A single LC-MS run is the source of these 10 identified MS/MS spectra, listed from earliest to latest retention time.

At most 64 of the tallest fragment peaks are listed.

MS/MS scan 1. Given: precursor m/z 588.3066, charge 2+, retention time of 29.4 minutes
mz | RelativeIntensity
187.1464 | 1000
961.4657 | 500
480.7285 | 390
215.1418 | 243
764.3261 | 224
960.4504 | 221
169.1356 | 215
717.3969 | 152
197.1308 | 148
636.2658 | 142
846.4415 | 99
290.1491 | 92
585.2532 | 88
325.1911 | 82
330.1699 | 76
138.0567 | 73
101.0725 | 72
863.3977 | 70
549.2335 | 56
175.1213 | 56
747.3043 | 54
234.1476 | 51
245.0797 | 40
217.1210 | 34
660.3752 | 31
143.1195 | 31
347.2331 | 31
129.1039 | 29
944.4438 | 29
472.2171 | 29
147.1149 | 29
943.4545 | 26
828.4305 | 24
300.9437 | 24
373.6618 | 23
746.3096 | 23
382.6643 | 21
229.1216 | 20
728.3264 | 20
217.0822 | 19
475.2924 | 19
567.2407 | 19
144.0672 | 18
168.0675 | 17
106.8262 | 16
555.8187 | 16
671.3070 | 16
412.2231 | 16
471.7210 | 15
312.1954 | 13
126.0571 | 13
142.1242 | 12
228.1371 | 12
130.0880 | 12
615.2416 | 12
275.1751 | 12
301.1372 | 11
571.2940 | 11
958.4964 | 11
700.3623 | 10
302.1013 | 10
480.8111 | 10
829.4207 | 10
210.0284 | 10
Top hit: TLDEGGQQLSK, probability 99%
Order not fixed by the main ion series: T1-L2, G6-Q7
Ions assigned:
147.1149  y(1) +K
234.1476  y(2) +S
347.2331  y(3) +L
475.2924  y(4) +Q
660.3752  y(6) +GQ
717.3969  y(7) +G
846.4415  y(8) +E
961.4657  y(9) +D
215.1418  b(2) +TL
330.1699  b(3) +D
129.1039  y(1)-H2O
130.0880  y(1)-NH3
217.1210  y(2)-NH3
828.4305  y(8)-H2O
829.4207  y(8)-NH3
943.4545  y(9)-H2O
944.4438  y(9)-NH3
197.1308  b(2)-H2O
187.1464  a(2)
217.0822  int(DE-CO)
229.1216  int(LD)
245.0797  int(DE)
302.1013  int(DEG)
101.0725  imm(Q)

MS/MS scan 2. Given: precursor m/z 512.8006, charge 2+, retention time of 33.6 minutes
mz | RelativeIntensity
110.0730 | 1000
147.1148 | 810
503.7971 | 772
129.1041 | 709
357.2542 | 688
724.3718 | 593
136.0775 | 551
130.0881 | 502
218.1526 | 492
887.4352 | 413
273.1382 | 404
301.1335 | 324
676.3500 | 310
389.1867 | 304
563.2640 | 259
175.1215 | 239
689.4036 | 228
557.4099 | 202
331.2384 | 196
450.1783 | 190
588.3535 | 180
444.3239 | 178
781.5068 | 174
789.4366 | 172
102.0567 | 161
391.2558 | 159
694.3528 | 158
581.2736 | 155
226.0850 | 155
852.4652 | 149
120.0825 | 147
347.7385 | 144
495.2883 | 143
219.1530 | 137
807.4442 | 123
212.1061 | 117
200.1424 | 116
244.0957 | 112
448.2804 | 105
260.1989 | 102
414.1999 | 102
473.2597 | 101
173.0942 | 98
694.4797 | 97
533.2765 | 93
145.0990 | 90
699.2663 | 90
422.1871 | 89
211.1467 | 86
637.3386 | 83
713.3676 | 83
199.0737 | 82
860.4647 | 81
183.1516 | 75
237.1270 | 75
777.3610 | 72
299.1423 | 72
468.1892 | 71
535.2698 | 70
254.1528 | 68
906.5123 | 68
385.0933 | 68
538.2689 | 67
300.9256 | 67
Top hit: ENSHLLLAK, probability 99%
Protein's organism: Leuconostoc gelidum
Order not fixed by the main ion series: none
Ions assigned:
147.1148  y(1) +K
218.1526  y(2) +A
331.2384  y(3) +L
444.3239  y(4) +L
557.4099  y(5) +L
347.7385  y(6)++ +H
781.5068  y(7) +S
391.2558  y(7)++
448.2804  y(8)++ +N
244.0957  b(2) +EN
468.1892  b(4) +SH
581.2736  b(5) +L
807.4442  b(7) +LL
129.1041  y(1)-H2O
130.0881  y(1)-NH3
200.1424  y(2)-H2O
226.0850  b(2)-H2O
450.1783  b(4)-H2O
563.2640  b(5)-H2O
676.3500  b(6)-H2O
789.4366  b(7)-H2O
102.0567  a(1)
503.7971  parent-H2O++
110.0730  imm(H)
Further peaks fit a co-eluting peptide: HYSVYAER (2+), giving y(1) 175.1215, b(2) 301.1335, y(4) 538.2689, y(5) 637.3386, y(6) 724.3718, y(7) 887.4352

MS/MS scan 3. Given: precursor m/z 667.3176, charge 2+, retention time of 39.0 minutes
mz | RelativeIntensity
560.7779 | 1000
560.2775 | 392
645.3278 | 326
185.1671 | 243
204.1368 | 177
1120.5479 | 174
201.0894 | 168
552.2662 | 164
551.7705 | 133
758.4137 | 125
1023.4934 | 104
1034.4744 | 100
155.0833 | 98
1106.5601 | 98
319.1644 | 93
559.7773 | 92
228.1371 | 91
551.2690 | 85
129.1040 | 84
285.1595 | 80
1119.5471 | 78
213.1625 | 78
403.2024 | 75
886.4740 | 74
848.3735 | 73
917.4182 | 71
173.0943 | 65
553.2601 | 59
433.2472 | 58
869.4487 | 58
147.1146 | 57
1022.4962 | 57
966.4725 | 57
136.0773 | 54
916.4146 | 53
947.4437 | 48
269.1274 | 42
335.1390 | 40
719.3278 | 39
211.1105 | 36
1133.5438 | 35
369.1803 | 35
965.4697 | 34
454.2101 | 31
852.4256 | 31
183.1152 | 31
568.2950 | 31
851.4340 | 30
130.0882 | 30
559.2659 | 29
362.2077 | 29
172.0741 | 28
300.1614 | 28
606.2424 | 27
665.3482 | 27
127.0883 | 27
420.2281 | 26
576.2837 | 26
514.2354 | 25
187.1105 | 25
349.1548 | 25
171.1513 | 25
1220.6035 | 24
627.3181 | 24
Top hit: AEVSVELDDNDK, probability 90%
Order not fixed by the main ion series: A1-E2, D8-D11
Ions assigned:
147.1146  y(1) +K
606.2424  y(5)
719.3278  y(6) +L
848.3735  y(7) +E
947.4437  y(8) +V
1034.4744  y(9) +S
1133.5438  y(10) +V
201.0894  b(2) +AE
300.1614  b(3) +V
129.1040  y(1)-H2O
130.0882  y(1)-NH3
369.1803  b(4)-H2O
173.0943  a(2)

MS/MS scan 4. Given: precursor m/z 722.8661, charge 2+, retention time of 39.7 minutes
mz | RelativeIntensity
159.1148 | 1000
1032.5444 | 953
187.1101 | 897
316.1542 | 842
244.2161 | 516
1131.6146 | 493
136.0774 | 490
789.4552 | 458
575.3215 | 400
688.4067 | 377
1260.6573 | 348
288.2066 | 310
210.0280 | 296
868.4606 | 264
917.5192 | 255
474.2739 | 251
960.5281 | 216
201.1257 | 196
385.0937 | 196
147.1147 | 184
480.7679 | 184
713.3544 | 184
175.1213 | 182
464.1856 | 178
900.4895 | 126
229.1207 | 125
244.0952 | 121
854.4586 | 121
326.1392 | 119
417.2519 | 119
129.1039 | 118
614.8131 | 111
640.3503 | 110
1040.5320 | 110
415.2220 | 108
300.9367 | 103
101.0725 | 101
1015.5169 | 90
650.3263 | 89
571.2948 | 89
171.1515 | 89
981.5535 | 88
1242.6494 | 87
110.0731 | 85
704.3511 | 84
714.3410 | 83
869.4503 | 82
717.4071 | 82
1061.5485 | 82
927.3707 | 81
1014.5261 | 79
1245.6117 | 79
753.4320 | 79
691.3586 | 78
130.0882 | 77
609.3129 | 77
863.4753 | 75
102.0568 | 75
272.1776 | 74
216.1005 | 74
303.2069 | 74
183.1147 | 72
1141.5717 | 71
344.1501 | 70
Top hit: YGDQIDIAADHVK, probability 90%
Order not fixed by the main ion series: Y1-Q4, A8-V12
Ions assigned:
147.1147  y(1) +K
640.3503  y(6)
753.4320  y(7) +I
868.4606  y(8) +D
981.5535  y(9) +I
464.1856  b(4)
129.1039  y(1)-H2O
130.0882  y(1)-NH3
714.3410  parent-NH3++
101.0725  imm(Q)
110.0731  imm(H)
136.0774  imm(Y)

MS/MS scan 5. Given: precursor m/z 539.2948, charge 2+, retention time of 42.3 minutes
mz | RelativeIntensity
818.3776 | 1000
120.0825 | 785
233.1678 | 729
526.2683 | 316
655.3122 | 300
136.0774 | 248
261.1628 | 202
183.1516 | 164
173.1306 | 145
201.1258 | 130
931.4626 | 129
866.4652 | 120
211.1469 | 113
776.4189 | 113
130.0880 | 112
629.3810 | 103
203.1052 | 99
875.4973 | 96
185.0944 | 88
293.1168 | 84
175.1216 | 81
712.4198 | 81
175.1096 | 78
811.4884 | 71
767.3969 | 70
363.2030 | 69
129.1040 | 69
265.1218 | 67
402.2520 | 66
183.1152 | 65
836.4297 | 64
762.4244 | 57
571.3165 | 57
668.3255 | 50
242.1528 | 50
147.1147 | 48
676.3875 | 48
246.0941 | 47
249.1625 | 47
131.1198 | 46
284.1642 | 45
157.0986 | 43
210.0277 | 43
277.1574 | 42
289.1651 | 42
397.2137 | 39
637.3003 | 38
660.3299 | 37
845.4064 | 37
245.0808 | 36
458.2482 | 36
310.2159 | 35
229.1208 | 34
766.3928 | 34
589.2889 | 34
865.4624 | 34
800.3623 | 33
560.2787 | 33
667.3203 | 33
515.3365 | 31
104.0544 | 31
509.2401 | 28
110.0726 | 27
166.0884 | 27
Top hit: TTVM[Oxidation]NLLNR, probability 90%
Order not fixed by the main ion series: none
Ions assigned:
175.1216  y(1) +R
289.1651  y(2) +N
402.2520  y(3) +L
515.3365  y(4) +L
629.3810  y(5) +N
776.4189  y(6) +M[Oxidation]
203.1052  b(2) +TT
712.4198  y(6)-CH4SO
811.4884  y(7)-CH4SO
185.0944  b(2)-H2O
284.1642  b(3)-H2O
175.1096  a(2)
104.0544  imm(M)
Further peaks fit a co-eluting peptide: FLYEYSTR (2+), giving b(2) 261.1628, y(3) 363.2030, y(4) 526.2683, y(5) 655.3122, y(6) 818.3776, y(7) 931.4626

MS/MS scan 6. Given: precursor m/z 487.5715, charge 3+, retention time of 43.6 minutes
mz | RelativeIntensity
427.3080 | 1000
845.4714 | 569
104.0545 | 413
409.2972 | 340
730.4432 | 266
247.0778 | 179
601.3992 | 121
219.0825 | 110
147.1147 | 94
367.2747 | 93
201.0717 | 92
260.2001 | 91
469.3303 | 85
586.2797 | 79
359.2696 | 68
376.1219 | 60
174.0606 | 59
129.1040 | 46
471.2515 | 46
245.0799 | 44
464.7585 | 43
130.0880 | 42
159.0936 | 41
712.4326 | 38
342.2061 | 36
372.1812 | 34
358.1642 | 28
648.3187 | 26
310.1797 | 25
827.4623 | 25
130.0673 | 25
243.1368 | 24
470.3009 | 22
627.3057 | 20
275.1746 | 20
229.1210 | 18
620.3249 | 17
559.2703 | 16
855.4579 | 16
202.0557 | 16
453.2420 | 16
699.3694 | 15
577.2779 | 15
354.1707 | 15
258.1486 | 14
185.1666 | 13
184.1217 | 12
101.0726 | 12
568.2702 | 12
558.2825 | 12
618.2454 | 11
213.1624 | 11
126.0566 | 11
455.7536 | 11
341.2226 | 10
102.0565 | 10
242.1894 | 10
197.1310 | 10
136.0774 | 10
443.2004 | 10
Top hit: RDFASAWTTDYK, probability 90%
Order not fixed by the main ion series: R1-S5, T8-D10
Ions assigned:
147.1147  y(1) +K
310.1797  y(2) +Y
627.3057  y(5) +TTD
577.2779  b(5)
648.3187  b(6) +A
129.1040  y(1)-H2O
130.0880  y(1)-NH3
586.2797  y(10)-H2O++
559.2703  b(5)-H2O
620.3249  a(6)
136.0774  imm(Y)
159.0936  imm(W)

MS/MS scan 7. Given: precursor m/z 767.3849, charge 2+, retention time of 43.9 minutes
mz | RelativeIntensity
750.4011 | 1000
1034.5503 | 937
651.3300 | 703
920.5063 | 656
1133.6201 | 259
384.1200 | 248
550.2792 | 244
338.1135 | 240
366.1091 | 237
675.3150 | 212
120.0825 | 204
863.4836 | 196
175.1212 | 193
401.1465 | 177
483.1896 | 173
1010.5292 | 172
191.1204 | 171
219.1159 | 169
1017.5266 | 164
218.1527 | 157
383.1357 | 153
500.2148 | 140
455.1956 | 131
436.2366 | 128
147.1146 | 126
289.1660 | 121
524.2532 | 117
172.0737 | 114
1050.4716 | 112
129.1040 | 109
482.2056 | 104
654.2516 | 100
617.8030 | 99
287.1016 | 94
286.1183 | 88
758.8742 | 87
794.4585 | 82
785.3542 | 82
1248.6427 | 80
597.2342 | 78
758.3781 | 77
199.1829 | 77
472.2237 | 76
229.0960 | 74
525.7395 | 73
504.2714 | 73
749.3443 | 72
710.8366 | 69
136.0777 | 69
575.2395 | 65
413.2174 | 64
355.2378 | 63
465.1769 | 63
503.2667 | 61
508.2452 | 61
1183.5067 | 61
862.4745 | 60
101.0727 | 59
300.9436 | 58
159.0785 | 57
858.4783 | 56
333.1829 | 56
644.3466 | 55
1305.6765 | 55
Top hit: GGNGDVNGIVTNFNR, probability 99%
Protein's organism: Leuconostoc gelidum
Order not fixed by the main ion series: G1-N3
Ions assigned:
175.1212  y(1) +R
289.1660  y(2) +N
436.2366  y(3) +F
550.2792  y(4) +N
651.3300  y(5) +T
750.4011  y(6) +V
863.4836  y(7) +I
920.5063  y(8) +G
1034.5503  y(9) +N
1133.6201  y(10) +V
1248.6427  y(11) +D
1305.6765  y(12) +G
229.0960  b(3) +GGN
286.1183  b(4) +G
401.1465  b(5) +D
500.2148  b(6) +V
1017.5266  y(9)-NH3
383.1357  b(5)-H2O
384.1200  b(5)-NH3
482.2056  b(6)-H2O
483.1896  b(6)-NH3
597.2342  b(7)-NH3
654.2516  b(8)-NH3
472.2237  a(6)
758.3781  parent-H2O++
758.8742  parent-NH3++
172.0737  int(GN)
287.1016  int(NGD)
120.0825  imm(F)

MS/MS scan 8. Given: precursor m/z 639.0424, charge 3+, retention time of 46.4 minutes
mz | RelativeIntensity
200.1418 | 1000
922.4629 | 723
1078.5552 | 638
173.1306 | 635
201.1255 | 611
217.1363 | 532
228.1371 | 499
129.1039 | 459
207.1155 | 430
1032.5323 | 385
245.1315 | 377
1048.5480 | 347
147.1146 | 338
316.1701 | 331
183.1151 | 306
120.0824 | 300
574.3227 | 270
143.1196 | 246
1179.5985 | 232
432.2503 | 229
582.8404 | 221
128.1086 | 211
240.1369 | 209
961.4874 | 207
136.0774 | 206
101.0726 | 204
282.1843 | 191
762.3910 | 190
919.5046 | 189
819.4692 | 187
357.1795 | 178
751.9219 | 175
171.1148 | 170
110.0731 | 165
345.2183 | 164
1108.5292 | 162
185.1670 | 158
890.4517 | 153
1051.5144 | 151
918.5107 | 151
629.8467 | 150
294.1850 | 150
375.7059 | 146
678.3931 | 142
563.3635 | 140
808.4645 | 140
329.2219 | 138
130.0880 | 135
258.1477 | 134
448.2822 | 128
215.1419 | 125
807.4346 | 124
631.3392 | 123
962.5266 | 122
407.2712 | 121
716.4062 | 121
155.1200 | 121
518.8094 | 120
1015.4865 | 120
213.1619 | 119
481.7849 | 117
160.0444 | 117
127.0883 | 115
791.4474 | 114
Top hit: VTVIATGLQNVTVDSAAKK, probability 90%
Order not fixed by the main ion series: V1-T2, T6-V11, T12-K18
Ions assigned:
147.1146  y(1) +K
819.4692  y(8)
716.4062  y(14)++
751.9219  y(15)++ +A
808.4645  y(16)++ +I
201.1255  b(2) +VT
129.1039  y(1)-H2O
130.0880  y(1)-NH3
329.2219  y(3)-NH3
183.1151  b(2)-H2O
282.1843  b(3)-H2O
173.1306  a(2)
101.0726  imm(Q)
Further peaks fit a co-eluting peptide: AVADEDFEAALK (2+), giving b(2) 171.1148, b(4) 357.1795, y(6) 678.3931, y(8) 922.4629, y(10) 1108.5292

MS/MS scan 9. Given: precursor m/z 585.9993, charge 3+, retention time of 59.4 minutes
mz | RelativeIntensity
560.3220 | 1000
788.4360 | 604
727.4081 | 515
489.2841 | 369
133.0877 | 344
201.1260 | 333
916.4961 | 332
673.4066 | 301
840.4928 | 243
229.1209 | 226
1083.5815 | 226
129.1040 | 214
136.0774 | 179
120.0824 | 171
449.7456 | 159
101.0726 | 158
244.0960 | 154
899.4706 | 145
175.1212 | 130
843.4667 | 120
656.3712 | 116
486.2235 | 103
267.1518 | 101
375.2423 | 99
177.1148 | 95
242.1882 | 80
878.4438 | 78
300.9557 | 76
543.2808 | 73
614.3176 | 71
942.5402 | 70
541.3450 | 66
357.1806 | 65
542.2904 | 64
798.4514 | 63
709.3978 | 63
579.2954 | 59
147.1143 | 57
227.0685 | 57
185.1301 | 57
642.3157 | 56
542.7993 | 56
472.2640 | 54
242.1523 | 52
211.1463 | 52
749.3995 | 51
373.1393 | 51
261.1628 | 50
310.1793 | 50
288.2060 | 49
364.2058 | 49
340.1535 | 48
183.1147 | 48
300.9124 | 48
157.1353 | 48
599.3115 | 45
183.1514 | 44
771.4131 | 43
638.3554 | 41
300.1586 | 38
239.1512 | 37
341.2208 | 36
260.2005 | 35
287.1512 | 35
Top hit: LKLDADAIQDIANSLR, probability 98%
Protein's organism: Leuconostoc gelidum
Order not fixed by the main ion series: L1-K2, L3-A5
Ions assigned:
175.1212  y(1) +R
288.2060  y(2) +L
375.2423  y(3) +S
489.2841  y(4) +N
560.3220  y(5) +A
673.4066  y(6) +I
788.4360  y(7) +D
916.4961  y(8) +Q
242.1882  b(2) +LK
541.3450  b(5) +LDA
656.3712  b(6) +D
727.4081  b(7) +A
364.2058  b(7)++
840.4928  b(8) +I
1083.5815  b(10) +QD
542.2904  b(10)++
771.4131  y(7)-NH3
899.4706  y(8)-NH3
449.7456  y(8)-H2O++
638.3554  b(6)-H2O
709.3978  b(7)-H2O
157.1353  int(AI-CO)
183.1147  int(SL-H2O)
185.1301  int(AI)
201.1260  int(SL)
229.1209  int(LD)
242.1523  int(IQ)
244.0960  int(QD)
300.1586  int(LDA)
357.1806  int(IQD)
373.1393  int(DADA)
101.0726  imm(Q)

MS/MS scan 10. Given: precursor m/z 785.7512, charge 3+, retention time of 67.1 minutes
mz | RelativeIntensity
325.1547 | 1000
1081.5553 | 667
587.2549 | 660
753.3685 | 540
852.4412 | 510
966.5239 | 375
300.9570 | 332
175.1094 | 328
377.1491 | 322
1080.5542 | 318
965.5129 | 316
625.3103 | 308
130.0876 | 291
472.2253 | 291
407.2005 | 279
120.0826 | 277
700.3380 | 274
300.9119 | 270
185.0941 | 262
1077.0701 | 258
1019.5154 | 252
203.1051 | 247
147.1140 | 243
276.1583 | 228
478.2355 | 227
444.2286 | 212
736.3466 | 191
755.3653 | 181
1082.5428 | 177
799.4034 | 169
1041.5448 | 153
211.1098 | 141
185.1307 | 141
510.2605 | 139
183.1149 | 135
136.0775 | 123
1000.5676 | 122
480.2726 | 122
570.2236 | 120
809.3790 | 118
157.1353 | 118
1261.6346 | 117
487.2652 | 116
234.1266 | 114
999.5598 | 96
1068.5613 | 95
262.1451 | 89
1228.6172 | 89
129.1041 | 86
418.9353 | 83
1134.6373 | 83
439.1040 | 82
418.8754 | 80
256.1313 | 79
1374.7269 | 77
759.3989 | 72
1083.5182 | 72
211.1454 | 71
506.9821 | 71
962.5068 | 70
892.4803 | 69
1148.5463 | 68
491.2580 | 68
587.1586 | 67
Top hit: TTAGTDAILHLIEPLGFDLDDK, probability 90%
Order not fixed by the main ion series: G4-T5, D6-H10, P14-L15, G16-D20
Ions assigned:
147.1140  y(1) +K
262.1451  y(2) +D
809.3790  y(7)
1019.5154  y(9) +PL
510.2605  y(9)++
1148.5463  y(10) +E
1261.6346  y(11) +I
1374.7269  y(12) +L
962.5068  y(17)++
1041.5448  y(19)++ +GT
1077.0701  y(20)++ +A
203.1051  b(2) +TT
491.2580  b(10)++
129.1041  y(1)-H2O
130.0876  y(1)-NH3
1068.5613  y(20)-NH3++
185.0941  b(2)-H2O
256.1313  b(3)-H2O
175.1094  a(2)
120.0826  imm(F)

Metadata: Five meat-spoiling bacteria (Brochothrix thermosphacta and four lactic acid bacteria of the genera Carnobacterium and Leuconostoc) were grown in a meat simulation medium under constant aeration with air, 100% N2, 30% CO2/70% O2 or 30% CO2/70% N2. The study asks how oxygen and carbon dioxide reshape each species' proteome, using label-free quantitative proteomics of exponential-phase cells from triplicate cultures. Experimental condition: material: bacterial cells; medium: meat simulation medium; time: exponential growth phase. Cleaved with trypsin. Instrument and fragmentation method: Q Exactive HF-X, HCD.